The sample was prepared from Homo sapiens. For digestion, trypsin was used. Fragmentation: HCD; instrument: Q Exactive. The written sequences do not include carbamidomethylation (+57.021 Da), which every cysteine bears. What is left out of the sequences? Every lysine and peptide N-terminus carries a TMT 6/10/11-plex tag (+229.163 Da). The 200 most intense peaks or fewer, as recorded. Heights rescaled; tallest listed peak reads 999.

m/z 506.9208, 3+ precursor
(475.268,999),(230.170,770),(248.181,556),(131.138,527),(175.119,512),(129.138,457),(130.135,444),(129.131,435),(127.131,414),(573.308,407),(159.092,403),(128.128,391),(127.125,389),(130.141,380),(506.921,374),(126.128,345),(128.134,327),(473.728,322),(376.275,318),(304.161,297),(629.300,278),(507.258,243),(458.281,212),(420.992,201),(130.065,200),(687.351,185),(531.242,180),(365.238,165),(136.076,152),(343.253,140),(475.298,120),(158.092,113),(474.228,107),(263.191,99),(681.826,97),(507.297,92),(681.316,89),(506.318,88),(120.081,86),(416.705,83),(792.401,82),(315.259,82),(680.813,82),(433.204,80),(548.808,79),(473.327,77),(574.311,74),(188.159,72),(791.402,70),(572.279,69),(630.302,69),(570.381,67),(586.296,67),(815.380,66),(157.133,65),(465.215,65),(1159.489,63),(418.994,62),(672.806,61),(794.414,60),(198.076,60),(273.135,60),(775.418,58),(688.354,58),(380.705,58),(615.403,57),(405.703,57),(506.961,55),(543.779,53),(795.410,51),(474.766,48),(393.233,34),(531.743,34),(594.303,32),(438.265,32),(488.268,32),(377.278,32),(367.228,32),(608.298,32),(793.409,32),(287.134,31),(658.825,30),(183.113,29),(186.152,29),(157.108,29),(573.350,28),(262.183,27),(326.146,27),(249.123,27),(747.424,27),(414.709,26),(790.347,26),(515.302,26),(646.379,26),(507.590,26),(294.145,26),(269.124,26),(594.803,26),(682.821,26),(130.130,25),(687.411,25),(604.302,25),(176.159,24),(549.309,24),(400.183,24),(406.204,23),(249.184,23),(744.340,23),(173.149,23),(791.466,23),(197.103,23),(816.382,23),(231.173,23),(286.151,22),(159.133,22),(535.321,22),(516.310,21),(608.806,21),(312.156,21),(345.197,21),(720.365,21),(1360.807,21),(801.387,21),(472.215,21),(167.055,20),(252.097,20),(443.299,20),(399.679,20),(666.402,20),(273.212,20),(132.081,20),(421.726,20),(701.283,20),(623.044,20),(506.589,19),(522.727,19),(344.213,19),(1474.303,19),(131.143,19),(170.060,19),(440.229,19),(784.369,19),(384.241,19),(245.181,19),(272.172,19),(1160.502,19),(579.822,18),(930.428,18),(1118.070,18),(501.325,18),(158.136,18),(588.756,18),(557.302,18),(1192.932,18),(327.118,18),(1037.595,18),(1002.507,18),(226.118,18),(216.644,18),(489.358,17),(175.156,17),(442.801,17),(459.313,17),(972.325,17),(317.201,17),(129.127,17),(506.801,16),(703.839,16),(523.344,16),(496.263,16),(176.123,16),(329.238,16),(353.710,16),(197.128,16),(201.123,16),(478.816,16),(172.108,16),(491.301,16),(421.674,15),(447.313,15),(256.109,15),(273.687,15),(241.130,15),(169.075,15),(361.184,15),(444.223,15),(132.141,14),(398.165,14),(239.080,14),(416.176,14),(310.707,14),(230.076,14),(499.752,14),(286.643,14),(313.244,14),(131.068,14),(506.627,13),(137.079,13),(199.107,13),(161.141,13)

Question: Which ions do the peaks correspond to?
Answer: y(1)+ at 175.119; y(2)+ at 304.161; y(3)+ at 433.204; y(6)++ at 416.705; y(7)++ at 473.728; y(8)++ at 531.242; y(9)++ at 588.756; b(1)+ at 343.253; b(2)+ at 458.281; b(3)+ at 573.308; b(4)+ at 687.351; b(7)++ at 543.779; b(8)++ at 608.298; y(1)-H2O+ at 157.108; y(1)-NH3+ at 158.092; y(2)-H2O+ at 286.151; y(2)-NH3+ at 287.134; y(3)-NH3+ at 416.176; y(4)-NH3+ at 572.279; y(4)-NH3++ at 286.643; y(5)-NH3+ at 629.300; y(6)-NH3+ at 815.380; y(7)-NH3++ at 465.215; y(8)-NH3++ at 522.727; a(1)+ at 315.259; parent+++ at 506.921; int GREE at 472.215; imm(W) at 159.092; cleaved tag at 230.170; reporter ion at 126.128; reporter ion at 127.125; reporter ion at 127.131; reporter ion at 128.128; reporter ion at 128.134; reporter ion at 129.127; reporter ion at 129.131; reporter ion at 129.138; reporter ion at 130.130; reporter ion at 130.135; reporter ion at 130.141; reporter ion at 131.138; reporter ion at 131.143; reporter ion isotope at 132.141; y(1)+ isotope at 176.123; cleaved tag isotope at 231.173; y(7)++ isotope at 474.228; parent+++ isotope at 507.258; parent+++ 2nd isotope at 507.590; y(8)++ isotope at 531.743; b(3)+ isotope at 574.311; y(5)-NH3+ isotope at 630.302; b(4)+ isotope at 688.354; y(6)-NH3+ isotope at 816.382

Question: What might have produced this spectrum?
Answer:
#1 LDN[Deamidated]NWGREER (99%)

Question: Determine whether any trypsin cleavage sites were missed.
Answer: 1, C-terminal to R7.

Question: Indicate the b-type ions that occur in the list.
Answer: b1, b2, b3, b4, b7 and b8.

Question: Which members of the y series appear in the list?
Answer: y1, y2, y3, y6, y7, y8 and y9.

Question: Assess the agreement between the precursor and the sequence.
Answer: Calculated m/z: 506.9215; error: -1.3 ppm.